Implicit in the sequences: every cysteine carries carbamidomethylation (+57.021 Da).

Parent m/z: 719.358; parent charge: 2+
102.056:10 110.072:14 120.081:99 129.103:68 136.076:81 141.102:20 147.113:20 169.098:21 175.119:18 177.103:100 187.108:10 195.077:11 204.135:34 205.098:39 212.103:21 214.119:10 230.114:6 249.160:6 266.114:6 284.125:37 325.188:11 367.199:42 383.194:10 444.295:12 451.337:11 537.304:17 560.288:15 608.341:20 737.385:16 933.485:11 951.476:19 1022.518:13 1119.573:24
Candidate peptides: {"GFNPADVEAGLYGK": "99%"}
Modified residues: none
Elemental formula: C65H96N16O21
From protein: Methanethiol oxidase (SELENBP1, F7CI32)
Position in protein: 328-341
Organism: Equus caballus
Neutral mass: 1436.701 Da
Interpreted peaks: 147.113 [y1], 204.135 [y2], 367.199 [y3], 537.304 [y5], 608.341 [y6], 737.385 [y7], 951.476 [y9], 1022.518 [y10], 1119.573 [y11], 560.288 [y11++], 205.098 [b2], 129.103 [y1-H2O], 187.108 [y2-NH3], 177.103 [a2], 141.102 [internal-PA-CO], 169.098 [internal-PA], 212.103 [internal-NP], 284.125 [internal-PAD], 383.194 [internal-PADV], 102.056 [immonium E], 120.081 [immonium F], 136.076 [immonium Y]

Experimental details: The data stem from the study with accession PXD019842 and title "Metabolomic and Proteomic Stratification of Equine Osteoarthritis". Source organism: Equus caballus. The sample: material: synovial fluid; extract: ProteoMiner depleted. Enzyme used for proteolysis: trypsin. For these measurements the instrument was Q Exactive.